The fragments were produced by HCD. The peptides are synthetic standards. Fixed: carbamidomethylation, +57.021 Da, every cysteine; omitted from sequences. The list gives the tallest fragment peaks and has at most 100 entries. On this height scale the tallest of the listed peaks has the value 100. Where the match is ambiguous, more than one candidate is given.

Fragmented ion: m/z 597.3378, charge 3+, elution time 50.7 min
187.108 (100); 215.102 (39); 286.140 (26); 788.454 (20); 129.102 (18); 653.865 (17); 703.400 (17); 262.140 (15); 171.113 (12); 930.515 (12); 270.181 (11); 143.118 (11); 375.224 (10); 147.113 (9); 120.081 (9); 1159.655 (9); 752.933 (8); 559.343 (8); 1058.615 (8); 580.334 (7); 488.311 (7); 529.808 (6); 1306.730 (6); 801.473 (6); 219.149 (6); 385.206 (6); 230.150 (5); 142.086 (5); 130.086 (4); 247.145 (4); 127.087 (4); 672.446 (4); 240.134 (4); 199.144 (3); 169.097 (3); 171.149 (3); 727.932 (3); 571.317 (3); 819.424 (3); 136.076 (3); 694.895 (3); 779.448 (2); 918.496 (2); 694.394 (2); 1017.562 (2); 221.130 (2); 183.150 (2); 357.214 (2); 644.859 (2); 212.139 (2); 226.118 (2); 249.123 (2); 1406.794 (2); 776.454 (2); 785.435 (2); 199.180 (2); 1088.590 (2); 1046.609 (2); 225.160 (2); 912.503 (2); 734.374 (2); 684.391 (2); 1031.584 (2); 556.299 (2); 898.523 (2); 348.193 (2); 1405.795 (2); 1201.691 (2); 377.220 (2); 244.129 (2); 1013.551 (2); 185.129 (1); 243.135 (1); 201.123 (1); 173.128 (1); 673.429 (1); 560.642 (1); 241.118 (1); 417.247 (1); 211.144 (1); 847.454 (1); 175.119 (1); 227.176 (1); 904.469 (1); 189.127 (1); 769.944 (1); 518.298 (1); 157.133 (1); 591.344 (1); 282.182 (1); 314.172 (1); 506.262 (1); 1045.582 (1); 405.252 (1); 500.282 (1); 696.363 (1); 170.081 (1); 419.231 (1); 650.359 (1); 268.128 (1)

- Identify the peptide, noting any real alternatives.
  DVAVVFTKEELALLDK (prob. 99%)

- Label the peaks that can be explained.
  147.113 [y1], 262.140 [y2], 375.224 [y3], 488.311 [y4], 559.343 [y5], 801.473 [y7], 930.515 [y8], 1058.615 [y9], 529.808 [y9++], 1159.655 [y10], 580.334 [y10++], 1306.730 [y11], 653.865 [y11++], 1405.795 [y12], 703.400 [y12++], 752.933 [y13++], 788.454 [y14++], 215.102 [b2], 286.140 [b3], 385.206 [b4], 129.102 [y1-H2O], 130.086 [y1-NH3], 244.129 [y2-H2O], 357.214 [y3-H2O], 912.503 [y8-H2O], 644.859 [y11-H2O++], 694.394 [y12-H2O++], 779.448 [y14-H2O++], 268.128 [b3-H2O], 187.108 [a2], 143.118 [internal-VA-CO], 157.133 [internal-LA-CO], 171.113 [internal-VA], 171.149 [internal-VV-CO], 185.129 [internal-LA], 199.144 [internal-VV], 199.180 [internal-LL-CO], 212.139 [internal-TK-H2O], 219.149 [internal-VF-CO], 221.130 [internal-FT-CO], 227.176 [internal-LL], 230.150 [internal-TK], 243.135 [internal-EL], 247.145 [internal-VF], 249.123 [internal-FT], 270.181 [internal-VAV], 314.172 [internal-ELA], 348.193 [internal-VFT], 377.220 [internal-FTK], 417.247 [internal-AVVF], 506.262 [internal-FTKE], 120.081 [imm. F], 694.895 [y12-H2O++ iso1], 1406.794 [y12 iso1]

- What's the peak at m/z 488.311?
  The m/z 488.311 peak is y4, meaning the last 4 residues (LLDK), charge 1+.

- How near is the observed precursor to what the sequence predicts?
  Calculated m/z: 597.3364; error: +2.4 ppm.

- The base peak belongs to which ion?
  m/z 187.108: a2, the first 2 residues (DV), charge 1+, minus CO.